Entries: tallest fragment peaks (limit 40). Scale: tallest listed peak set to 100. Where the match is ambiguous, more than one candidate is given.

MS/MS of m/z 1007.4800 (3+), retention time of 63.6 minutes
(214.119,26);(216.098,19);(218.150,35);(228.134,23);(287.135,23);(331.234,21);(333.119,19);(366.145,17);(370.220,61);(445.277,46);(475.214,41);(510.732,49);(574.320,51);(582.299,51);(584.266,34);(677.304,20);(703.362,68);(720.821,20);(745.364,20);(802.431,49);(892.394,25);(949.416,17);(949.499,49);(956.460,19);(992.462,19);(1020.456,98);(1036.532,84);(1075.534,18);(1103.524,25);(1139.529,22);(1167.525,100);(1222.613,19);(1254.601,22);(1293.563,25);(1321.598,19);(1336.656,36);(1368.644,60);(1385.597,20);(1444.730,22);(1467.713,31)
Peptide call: NVRPDYM(ox)GAFWSLVNW(diox)SFVEENLAK - fairly high
Chemical formula: C138H198N34O41S; Error: +0.2 ppm; Share of listed intensity explained: 85%; From protein: Superoxide dismutase (sodB, B6ENP9); Residues: 170-194; Observed mass: 3019.418 Da
Peaks accounted for: 214.12 -> b2; 218.15 -> y2; 228.13 -> internal NL; 331.23 -> y3; 333.12 -> internal NW(diox); 370.22 -> b3; 445.28 -> y4; 475.21 -> b8^2; 510.73 -> b9^2; 574.32 -> y5; 582.30 -> b5; 584.27 -> b10^2; 677.30 -> b11^2; 703.36 -> y6; 720.82 -> b12^2; 745.36 -> b6; 802.43 -> y7; 892.39 -> b7; 949.42 -> b8; 949.50 -> y8; 956.46 -> b9-64; 992.46 -> a9; 1020.46 -> b9; 1036.53 -> y9; 1103.52 -> b10-64; 1139.53 -> a10; 1167.53 -> b10; 1254.60 -> y10; 1368.64 -> y11; 1467.71 -> y12

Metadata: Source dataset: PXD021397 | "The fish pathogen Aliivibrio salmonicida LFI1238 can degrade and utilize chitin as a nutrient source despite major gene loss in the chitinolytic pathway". Sample source (organism): Aliivibrio salmonicida LFI1238. Cultures in minimal medium with 1% beta-chitin harvested at mid-exponential phase; supernatant, pellet and chitin-bound fractions; BugBuster lysis, TCA precipitation, short SDS-gel cleanup, in-gel trypsin digestion, C18 ZipTip; label-free LC-MS/MS on Q Exactive. Conditions of this sample: strain: LFI1238; medium: minimal medium with 1% beta-chitin as sole carbon source; time: mid-exponential phase. Proteolytic enzyme: trypsin. Acquisition details: instrument Q Exactive, fragmentation HCD.